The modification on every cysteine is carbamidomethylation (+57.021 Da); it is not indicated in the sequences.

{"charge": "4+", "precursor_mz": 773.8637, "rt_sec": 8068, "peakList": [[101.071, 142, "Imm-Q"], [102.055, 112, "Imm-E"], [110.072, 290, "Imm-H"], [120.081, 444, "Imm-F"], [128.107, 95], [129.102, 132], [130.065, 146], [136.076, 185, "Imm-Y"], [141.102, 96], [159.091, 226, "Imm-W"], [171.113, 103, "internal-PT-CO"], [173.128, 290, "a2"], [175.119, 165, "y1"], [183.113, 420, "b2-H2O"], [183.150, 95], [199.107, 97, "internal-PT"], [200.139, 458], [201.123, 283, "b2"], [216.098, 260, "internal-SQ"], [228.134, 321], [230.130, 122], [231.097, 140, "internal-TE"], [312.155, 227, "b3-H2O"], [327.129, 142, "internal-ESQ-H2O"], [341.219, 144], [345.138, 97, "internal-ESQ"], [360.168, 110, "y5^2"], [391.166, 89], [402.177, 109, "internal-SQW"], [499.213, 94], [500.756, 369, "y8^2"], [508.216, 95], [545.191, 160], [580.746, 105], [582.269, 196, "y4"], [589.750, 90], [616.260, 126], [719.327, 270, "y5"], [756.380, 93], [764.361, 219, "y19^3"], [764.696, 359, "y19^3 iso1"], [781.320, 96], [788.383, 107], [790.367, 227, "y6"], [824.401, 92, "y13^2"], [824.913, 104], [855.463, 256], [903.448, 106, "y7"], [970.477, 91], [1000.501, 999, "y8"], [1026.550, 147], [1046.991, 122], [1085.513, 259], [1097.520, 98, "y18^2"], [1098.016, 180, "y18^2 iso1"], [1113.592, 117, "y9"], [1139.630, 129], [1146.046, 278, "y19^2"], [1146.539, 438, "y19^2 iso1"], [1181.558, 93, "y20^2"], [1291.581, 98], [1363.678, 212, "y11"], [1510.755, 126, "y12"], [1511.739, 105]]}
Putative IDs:
#1 VTESQWAPTCADVHFSYLPLAHMFER	0.99
Modified residues: only the fixed ones
Formula: C140H202N36O40S2
Organism: Mus musculus
Precursor neutral mass: 3091.426 Da
Order taken from the database: V1-T2, E3-W6, T9-V13, S16-Y17, M23-E25
Likely interfering peptide: NIILEEGKEILVGDVGQTVDDPYTTFVK, 4+, precursor 773.91. Ions: 228.134 b2, 341.219 b3, 855.463 y7, 1026.550 b9, 1085.513 y9, 1139.630 b10

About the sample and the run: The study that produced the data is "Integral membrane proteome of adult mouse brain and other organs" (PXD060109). The sample material stems from Mus musculus. The digesting enzyme was trypsin.